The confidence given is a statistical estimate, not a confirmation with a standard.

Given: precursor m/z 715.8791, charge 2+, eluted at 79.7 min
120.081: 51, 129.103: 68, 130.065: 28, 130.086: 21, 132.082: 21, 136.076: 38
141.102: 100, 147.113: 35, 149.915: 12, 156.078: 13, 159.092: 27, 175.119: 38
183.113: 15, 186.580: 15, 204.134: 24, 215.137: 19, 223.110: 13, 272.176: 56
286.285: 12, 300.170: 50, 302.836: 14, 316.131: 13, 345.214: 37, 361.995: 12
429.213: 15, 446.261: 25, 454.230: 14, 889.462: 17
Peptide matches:
* LWEISEQVTPTK, 99%
PTMs: none; Calculated mass: 1429.7453 Da; Matched intensity: 44%; Bond coverage: 6 of 11; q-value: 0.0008; Organism: Proteus mirabilis; Precursor neutral mass: 1429.744 Da
Explained peaks: y1 (147.11), y3 (345.21), y4 (446.26), y8 (889.46), b2 (300.17), b3 (429.21), y1-H2O (129.10), y1-NH3 (130.09), a2 (272.18), Imm-W (159.09)

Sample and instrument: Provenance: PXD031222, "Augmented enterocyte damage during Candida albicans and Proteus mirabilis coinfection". Organisms in this study: Candida albicans and Proteus mirabilis HI4320. Sample conditions: strain: HI4320; medium: KBM cell culture medium; treatment: none (unconditioned medium); time: 5 h. The digestion used trypsin. Measured on Q Exactive HF.